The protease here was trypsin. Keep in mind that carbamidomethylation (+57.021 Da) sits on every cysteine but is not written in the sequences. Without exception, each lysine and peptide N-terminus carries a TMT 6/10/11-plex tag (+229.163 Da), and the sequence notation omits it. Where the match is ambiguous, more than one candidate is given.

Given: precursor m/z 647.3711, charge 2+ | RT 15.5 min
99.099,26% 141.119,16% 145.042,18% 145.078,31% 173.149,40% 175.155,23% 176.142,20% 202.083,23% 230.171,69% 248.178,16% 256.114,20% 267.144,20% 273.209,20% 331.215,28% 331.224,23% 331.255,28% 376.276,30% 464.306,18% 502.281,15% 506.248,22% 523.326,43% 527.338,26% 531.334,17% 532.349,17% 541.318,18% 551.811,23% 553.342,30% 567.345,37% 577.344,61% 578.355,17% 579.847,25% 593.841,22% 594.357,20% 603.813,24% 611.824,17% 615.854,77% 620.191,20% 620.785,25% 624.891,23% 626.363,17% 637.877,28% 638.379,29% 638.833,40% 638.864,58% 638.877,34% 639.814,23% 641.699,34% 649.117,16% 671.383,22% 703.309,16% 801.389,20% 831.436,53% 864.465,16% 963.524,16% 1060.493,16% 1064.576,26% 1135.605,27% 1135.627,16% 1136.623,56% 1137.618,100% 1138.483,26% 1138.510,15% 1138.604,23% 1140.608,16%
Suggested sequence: TVESAGGSK, probability 98%
Formula: C49[13C]8H98N12[15N]2O19
Calculated mass: 1292.7342 Da
Error: -5.0 ppm
Cleavages seen: 5 of 8
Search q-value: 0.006
Termini: one end was not made by the enzyme
Residues whose order the peaks leave open: E3-A5
Ions assigned: 230.171 is tag ion | 331.215 is b1 | 376.276 is y1 | 531.334 is a3 | 541.318 is b3-H2O | 577.344 is y4 | 638.379 is p-H2O^2 | 638.864 is p-NH3^2 | 638.877 is p-H2O^2+i | 831.436 is b7 | 864.465 is y7 | 963.524 is y8